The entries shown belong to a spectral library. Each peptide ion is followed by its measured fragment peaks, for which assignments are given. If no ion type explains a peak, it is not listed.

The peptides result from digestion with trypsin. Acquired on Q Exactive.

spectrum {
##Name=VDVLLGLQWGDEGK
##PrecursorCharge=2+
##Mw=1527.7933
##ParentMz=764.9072
Peak m/z	norm. int.	annotation
129.102	55	y1-H2O
130.087	12	y1-NH3
147.113	38	y1
159.092	13	imm(W)
187.109	23	a2
204.135	29	y2
215.103	63	b2
286.176	11	a3
299.172	8	internal-GLQ
314.171	100	b3
315.170	34	y3-H2O
328.187	40	internal-DVL
333.178	10	y3
399.260	9	a4
427.256	23	b4
441.271	13	internal-DVLL
505.229	25	y5
691.308	41	y6
802.336	10	y7-NH3
932.443	13	y8
989.469	69	y9
1102.553	41	y10
1215.637	9	y11
}
Certainty: firm

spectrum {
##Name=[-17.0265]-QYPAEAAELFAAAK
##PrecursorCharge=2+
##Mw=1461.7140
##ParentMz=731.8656
Peak m/z	norm. int.	annotation
101.071	10	imm(Q)
102.055	9	imm(E)
120.081	48	imm(F)
129.102	26	y1-H2O
130.086	17	y1-NH3
136.076	39	imm(Y)
141.102	56	internal-PA-CO
147.113	33	y1
169.097	81	internal-PA
173.092	7	internal-AE-CO
201.087	22	internal-AE
201.123	17	y2-NH3
218.151	26	y2
247.108	9	a2
272.126	18	internal-AEA
272.159	16	y3-NH3
289.187	35	y3
298.140	100	internal-PAE
314.172	12	internal-AEL
360.224	26	y4
369.177	40	internal-PAEA
372.156	58	b3
440.212	7	internal-PAEAA
443.190	16	b4
507.293	19	y5
572.234	14	b5
620.380	19	y6
643.273	8	b6
749.422	24	y7
820.457	43	y8
891.493	52	y9
1020.537	28	y10
1091.573	50	y11
}
Certainty: firm